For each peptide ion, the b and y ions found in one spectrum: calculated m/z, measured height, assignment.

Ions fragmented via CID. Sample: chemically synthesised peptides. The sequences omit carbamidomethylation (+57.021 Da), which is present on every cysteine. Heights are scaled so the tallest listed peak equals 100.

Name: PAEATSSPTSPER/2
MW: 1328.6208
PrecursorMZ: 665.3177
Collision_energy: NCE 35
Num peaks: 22
298.1397 17 b3
343.6770 1 y6(2+)
369.1768 21 b4
401.2143 25 y3
470.2245 14 b5
488.2463 8 y4
557.2566 10 b6
581.2728 3 y11(2+)
589.2940 5 y5
616.7913 3 y12(2+)
644.2886 16 b7
686.3468 100 y6
741.3414 2 b8
773.3788 52 y7
842.3890 5 b9
860.4108 66 y8
929.4211 9 b10
961.4585 52 y9
1032.4956 24 y10
1155.5165 4 b12
1161.5382 16 y11
1232.5753 3 y12

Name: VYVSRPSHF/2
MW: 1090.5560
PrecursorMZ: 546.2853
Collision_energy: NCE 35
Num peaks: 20
166.0863 6 y1
263.1390 36 b2
303.1452 9 y2
322.1692 2 y5(2+)
362.2074 6 b3
365.6852 6 y6(2+)
390.1772 4 y3
395.2163 2 b7(2+)
415.2194 43 y7(2+)
463.7458 100 b8(2+)
487.2299 33 y4
496.7511 48 y8(2+)
605.3406 37 b5
643.3311 7 y5
702.3933 3 b6
730.3631 45 y6
789.4254 10 b7
829.4315 87 y7
926.4843 8 b8
992.4948 7 y8

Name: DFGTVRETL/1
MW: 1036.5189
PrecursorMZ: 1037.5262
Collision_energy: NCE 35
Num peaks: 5
676.3413 3 b6
775.4308 2 y7
805.3839 3 b7
906.4316 3 b8
922.4993 100 y8

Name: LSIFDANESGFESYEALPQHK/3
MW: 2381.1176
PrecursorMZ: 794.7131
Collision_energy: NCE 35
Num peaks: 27
314.2074 1 b3
461.2758 2 b4
509.2831 11 y4
536.7747 1 y9(2+)
576.3028 3 b5
601.2960 2 y10(2+)
622.3671 3 y5
647.3399 2 b6
674.8303 2 y11(2+)
693.4042 4 y6
703.3409 6 y12(2+)
746.8570 9 y13(2+)
761.3828 4 b7
811.3783 6 y14(2+)
822.4468 2 y7
868.3997 23 y15(2+)
890.4254 2 b8
903.9183 28 y16(2+)
961.4318 65 y17(2+)
977.4575 2 b9
985.5101 2 y8
1034.9659 100 y18(2+)
1072.5422 2 y9
1091.5081 25 y19(2+)
1118.5133 2 b20(2+)
1135.0240 12 y20(2+)
1201.5848 1 y10

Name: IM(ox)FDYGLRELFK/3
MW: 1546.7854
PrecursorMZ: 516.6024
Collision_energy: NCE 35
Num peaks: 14
261.1267 13 b2
294.1812 2 y2
407.2653 3 y3
408.1952 2 b3
431.7609 2 y7(2+)
523.2221 5 b4
570.8060 6 y9(2+)
571.2710 8 b9(2+)
627.8130 2 b10(2+)
644.3402 100 y10(2+)
686.2854 6 b5
701.3472 1 b11(2+)
717.8579 72 y11(2+)
1141.5347 2 b9

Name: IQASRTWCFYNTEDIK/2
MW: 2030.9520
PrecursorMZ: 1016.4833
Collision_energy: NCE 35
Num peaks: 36
375.2238 5 y3
502.2426 1 b8(2+)
504.2664 4 y4
515.2480 1 y8(2+)
556.3202 7 b5
575.7767 1 b9(2+)
595.2634 2 y9(2+)
605.3141 7 y5
657.3679 5 b6
714.3299 4 b11(2+)
719.3570 14 y6
738.8268 3 y11(2+)
764.8537 6 b12(2+)
816.8774 4 y12(2+)
829.3750 6 b13(2+)
843.4471 25 b7
860.3934 6 y13(2+)
882.4203 13 y7
886.8885 29 b14(2+)
895.9120 9 y14(2+)
943.4305 13 b15(2+)
959.9412 7 y15(2+)
1003.4778 9 b8
1029.4888 6 y8
1150.5463 28 b9
1189.5194 10 y9
1313.6095 49 b10
1375.5988 9 y10
1427.6525 17 b11
1476.6464 7 y11
1528.7002 12 b12
1632.7476 2 y12
1657.7428 19 b13
1772.7697 100 b14
1790.8167 3 y14
1885.8538 14 b15

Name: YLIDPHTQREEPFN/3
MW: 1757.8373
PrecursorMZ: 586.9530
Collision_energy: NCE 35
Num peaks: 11
277.1547 10 b2
377.1819 2 y3
390.2387 1 b3
505.2657 22 b4
506.2245 6 y4
627.7968 100 y10(2+)
685.3102 3 y11(2+)
691.8386 1 b11(2+)
741.8522 44 y12(2+)
798.3943 4 y13(2+)
813.8992 5 b13(2+)

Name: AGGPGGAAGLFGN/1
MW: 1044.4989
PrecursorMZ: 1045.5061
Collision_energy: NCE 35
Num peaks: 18
337.1506 1 y3
340.1616 1 b5
397.1830 2 b6
450.2347 14 y4
468.2201 12 b7
507.2562 4 y5
539.2573 20 b8
578.2933 35 y6
596.2787 6 b9
649.3304 6 y7
706.3519 5 y8
709.3628 59 b10
763.3734 2 y9
856.4312 100 b11
860.4261 54 y10
913.4526 27 b12
917.4476 74 y11
974.4690 4 y12

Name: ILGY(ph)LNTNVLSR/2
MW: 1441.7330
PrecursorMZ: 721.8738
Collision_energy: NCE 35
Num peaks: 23
227.1754 7 b2
262.1510 26 y2
284.1969 5 b3
375.2350 41 y3
474.3035 22 y4
527.2265 43 b4
580.2790 2 y9(2+)
588.3464 31 y5
608.7897 43 y10(2+)
640.3106 26 b5
665.3318 55 y11(2+)
689.3940 38 y6
754.3535 11 b6
803.4370 65 y7
855.4012 6 b7
916.5211 63 y8
969.4442 8 b8
1068.5126 25 b9
1159.5507 14 y9
1181.5966 29 b10
1216.5721 100 y10
1268.6287 4 b11
1329.6562 2 y11

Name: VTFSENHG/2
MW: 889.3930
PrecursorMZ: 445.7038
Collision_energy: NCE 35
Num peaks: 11
201.1234 35 b2
327.1411 4 y3
345.6457 20 y6(2+)
396.1696 9 y7(2+)
408.1878 2 b7(2+)
435.2238 3 b4
456.1837 5 y4
543.2158 22 y5
564.2664 1 b5
690.2842 100 y6
791.3318 9 y7

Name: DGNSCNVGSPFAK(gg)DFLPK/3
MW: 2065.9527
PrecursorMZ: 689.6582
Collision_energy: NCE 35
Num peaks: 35
244.1656 13 y2
287.0986 4 b3
310.1761 1 y5(2+)
357.2496 7 y3
374.1306 8 b4
431.2451 6 y6(2+)
466.7636 7 y7(2+)
504.3181 11 y4
534.1613 3 b5
540.2979 11 y8(2+)
588.8242 93 y9(2+)
619.3450 10 y5
632.3402 54 y10(2+)
648.2042 9 b6
660.8510 100 y11(2+)
710.3852 16 y12(2+)
724.8148 9 b13(2+)
747.2726 8 b7
767.4066 34 y13(2+)
782.3282 5 b14(2+)
804.2941 4 b8
847.4219 47 y14(2+)
855.8625 12 b15(2+)
861.4828 14 y6
891.3261 80 b9
912.4045 15 b16(2+)
932.5200 8 y7
947.9595 6 y16(2+)
960.9309 10 b17(2+)
988.3789 2 b10
1079.5884 4 y8
1135.4473 4 b11
1176.6411 6 y9
1206.4844 2 b12
1320.6947 2 y11

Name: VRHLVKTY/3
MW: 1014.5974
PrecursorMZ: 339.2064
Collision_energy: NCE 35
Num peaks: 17
182.0812 20 y1
197.1215 23 b3(2+)
253.6635 13 b4(2+)
256.1768 13 b2
283.1288 10 y2
303.1977 13 b5(2+)
312.1918 60 y5(2+)
367.2452 40 b6(2+)
380.7213 33 y6(2+)
393.2357 100 b3
411.2238 33 y3
417.7690 70 b7(2+)
458.7718 10 y7(2+)
506.3198 13 b4
510.2922 40 y4
605.3882 47 b5
623.3763 10 y5